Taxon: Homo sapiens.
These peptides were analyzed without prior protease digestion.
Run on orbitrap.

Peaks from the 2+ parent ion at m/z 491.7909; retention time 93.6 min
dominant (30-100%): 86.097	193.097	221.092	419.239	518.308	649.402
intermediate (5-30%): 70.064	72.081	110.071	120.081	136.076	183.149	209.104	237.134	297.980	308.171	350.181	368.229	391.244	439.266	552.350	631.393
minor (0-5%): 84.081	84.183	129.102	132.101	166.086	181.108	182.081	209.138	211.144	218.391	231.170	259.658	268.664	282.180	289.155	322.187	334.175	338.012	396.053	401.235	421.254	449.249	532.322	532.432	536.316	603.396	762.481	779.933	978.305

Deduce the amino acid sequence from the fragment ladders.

Precursor m/z 491.7909, charge 2+, neutral mass 981.567 Da.

Beginning at water plus a proton (19.018), read the y ions from the C-terminus:
y1 132.101: +113.083 = L/I
y2 231.170: +99.069 = V
y3 368.229: +137.059 = H
y4 439.266: +71.037 = A
y5 552.350: +113.084 = L/I
y6 649.402: +97.052 = P
y7 762.481: +113.079 = L/I
Whole peptide (MH+) minus the last y ion: 220.09 = a gap that fits G + Y (order open)

The b ions, taken from the N-terminus, build up from a proton (1.007):
b2 221.092: +220.085 = a gap that fits G + Y (order open)
b3 334.175: +113.083 = L/I

So far the sequence reads {220.085}LPLAHVL, with masses in place of the unread parts. Leu and Ile weigh the same, so both are written L.

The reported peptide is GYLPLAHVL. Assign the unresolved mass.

220.085: GY, 220.085 by calculation
Peptide mass: 981.565 Da (calculated).

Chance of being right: 99%
Fragment matches:
70.06 immonium P
72.08 immonium V
86.10 immonium L/I
110.07 immonium H
132.10 y1
136.08 immonium Y
181.11 internal-AH-CO
183.15 internal-LP-CO
193.10 a2
209.10 internal-AH
209.14 internal-HV-CO
211.14 internal-LP
221.09 b2
231.17 y2
237.13 internal-HV
282.18 internal-PLA
308.17 internal-AHV
322.19 internal-LAH
334.18 b3
368.23 y3
419.24 internal-PLAH
421.25 y4-H2O
439.27 y4
518.31 internal-PLAHV
552.35 y5
649.40 y6
762.48 y7